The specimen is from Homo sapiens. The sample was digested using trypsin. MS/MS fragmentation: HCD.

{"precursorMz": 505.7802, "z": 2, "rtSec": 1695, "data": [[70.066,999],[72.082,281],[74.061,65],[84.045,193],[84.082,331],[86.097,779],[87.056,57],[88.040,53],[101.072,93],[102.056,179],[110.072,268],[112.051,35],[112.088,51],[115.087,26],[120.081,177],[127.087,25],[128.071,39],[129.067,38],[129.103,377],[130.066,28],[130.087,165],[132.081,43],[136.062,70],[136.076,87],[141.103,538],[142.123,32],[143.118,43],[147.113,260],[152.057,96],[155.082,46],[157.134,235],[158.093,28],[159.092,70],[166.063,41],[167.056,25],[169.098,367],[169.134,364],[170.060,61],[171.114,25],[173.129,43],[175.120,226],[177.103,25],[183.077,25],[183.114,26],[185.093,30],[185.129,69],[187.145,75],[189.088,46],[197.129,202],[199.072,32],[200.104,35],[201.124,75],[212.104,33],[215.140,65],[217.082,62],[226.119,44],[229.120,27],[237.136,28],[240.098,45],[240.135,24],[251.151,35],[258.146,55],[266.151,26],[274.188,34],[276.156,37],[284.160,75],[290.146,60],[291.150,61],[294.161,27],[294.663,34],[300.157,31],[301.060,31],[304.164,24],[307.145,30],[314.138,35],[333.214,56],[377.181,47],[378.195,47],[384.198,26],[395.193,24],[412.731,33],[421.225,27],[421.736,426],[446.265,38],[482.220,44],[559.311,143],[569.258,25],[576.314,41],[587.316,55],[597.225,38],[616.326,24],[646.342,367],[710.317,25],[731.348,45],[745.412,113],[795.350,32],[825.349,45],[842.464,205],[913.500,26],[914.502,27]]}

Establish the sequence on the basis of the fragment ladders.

Precursor record: m/z 505.7802 | charge 2+ | neutral mass 1009.546 Da.

y ions: C-terminus first, starting mass water plus a proton (19.018):
y1 147.113: +128.095 = K
y3 333.214: +186.101 = a mass that would fit S + V
y5 559.311: +226.097 = a mass that would fit E + P
y6 646.342: +87.031 = S
y7 745.412: +99.070 = V
y8 842.464: +97.052 = P
y9 913.500: +71.036 = A
Beyond the last y ion, up to the whole peptide (MH+): 97.05 = P

Reading from the N-terminal end, the b series starts at a proton (1.007):
b2 169.098: +168.091 = a mass that would fit A + P
b3 266.151: +97.053 = P

Putting the steps together: PAPVS<gap 226.097><gap 186.101>K. This is not a full sequence.

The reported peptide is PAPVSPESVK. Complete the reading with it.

- PE: calculated 226.095, observed 226.097
- SV: calculated 186.100, observed 186.101
The whole peptide comes to 1009.544 Da, against 1009.546 measured.

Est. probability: 99%
Peak annotations:
- immonium P, 70.066
- immonium V, 72.082
- immonium E-H2O, 84.045
- immonium K-NH3, 84.082
- immonium E, 102.056
- y1-H2O, 129.103
- y1-NH3, 130.087
- a2, 141.103
- y1, 147.113
- b2, 169.098
- b3, 266.151
- int. PVS, 284.160
- int. SPE, 314.138
- y3, 333.214
- y8-H2O(2+), 412.731
- y8(2+), 421.736
- y5, 559.311
- y6, 646.342
- y7, 745.412
- y8, 842.464
- y9, 913.500
- y9 isotope, 914.502